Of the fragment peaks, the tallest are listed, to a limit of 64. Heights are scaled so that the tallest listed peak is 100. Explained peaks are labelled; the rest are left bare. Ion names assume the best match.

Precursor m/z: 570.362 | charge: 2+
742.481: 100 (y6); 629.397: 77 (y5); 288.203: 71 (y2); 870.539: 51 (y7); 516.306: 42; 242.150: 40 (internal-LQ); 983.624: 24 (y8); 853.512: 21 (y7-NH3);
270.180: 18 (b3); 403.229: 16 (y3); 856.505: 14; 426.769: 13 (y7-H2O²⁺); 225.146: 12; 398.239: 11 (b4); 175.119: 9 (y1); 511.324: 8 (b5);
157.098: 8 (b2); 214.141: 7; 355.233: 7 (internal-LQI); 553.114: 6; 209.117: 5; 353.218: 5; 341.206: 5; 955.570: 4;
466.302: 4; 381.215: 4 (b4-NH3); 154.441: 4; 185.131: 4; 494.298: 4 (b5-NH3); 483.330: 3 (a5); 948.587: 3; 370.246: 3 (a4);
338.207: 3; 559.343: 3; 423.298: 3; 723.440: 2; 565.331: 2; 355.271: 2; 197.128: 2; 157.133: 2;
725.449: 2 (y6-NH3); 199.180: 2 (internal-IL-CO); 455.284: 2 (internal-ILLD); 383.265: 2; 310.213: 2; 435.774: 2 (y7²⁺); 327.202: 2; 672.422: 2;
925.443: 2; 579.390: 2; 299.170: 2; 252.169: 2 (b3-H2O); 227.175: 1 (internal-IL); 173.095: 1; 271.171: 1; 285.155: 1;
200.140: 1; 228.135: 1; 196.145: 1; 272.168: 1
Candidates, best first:
1. GVLQILLDLR (99%)
Calculated mass: 1138.7074 Da | Intensity explained: 76% | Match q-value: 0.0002 | Observed mass: 1138.709 Da | Order not shown by the fragments: G1-V2

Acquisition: The sample originates from Arabidopsis thaliana. Sample details: material: cell suspension culture; extract: GSrhino affinity purification, on-bead digest. Protease used: trypsin. The instrument in this experiment was Q Exactive.